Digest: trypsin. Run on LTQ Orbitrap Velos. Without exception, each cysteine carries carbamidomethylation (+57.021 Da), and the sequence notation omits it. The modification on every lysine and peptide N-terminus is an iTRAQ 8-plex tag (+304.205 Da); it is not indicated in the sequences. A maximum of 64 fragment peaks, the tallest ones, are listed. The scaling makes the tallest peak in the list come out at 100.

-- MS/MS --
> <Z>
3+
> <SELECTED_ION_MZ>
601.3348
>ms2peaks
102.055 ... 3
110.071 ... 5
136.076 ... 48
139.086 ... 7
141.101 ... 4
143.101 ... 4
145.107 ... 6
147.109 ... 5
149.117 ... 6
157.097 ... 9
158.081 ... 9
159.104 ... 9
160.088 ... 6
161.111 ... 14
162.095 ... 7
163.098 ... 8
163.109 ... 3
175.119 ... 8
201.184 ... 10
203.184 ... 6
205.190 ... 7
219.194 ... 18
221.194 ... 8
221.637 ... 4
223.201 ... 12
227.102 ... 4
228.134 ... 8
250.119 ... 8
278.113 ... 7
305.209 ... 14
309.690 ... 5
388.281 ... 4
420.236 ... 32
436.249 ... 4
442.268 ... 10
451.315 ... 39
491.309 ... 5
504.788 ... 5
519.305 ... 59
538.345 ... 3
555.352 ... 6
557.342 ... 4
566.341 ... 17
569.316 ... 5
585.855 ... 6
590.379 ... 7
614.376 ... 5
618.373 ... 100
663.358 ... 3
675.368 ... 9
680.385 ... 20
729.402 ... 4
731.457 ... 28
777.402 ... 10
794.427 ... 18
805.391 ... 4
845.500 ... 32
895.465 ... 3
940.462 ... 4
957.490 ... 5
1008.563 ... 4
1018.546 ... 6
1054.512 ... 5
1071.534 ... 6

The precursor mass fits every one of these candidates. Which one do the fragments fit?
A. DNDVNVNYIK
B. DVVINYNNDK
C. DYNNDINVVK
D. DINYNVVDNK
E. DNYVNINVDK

B

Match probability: 99%
Peak identities: {"451.315": "y1 +K", "566.341": "y2 +D", "680.385": "y3 +N", "794.427": "y4 +N", "957.490": "y5 +Y", "1071.534": "y6 +N", "420.236": "b1 +D", "519.305": "b2 +V", "618.373": "b3 +V", "731.457": "b4 +I", "845.500": "b5 +N", "1008.563": "b6 +Y", "663.358": "y3-NH3", "777.402": "y4-NH3", "940.462": "y5-NH3", "1054.512": "y6-NH3", "491.309": "a2", "590.379": "a3", "228.134": "internal IN", "250.119": "internal NY-CO", "278.113": "internal NY", "136.076": "immonium Y", "305.209": "cleaved tag"}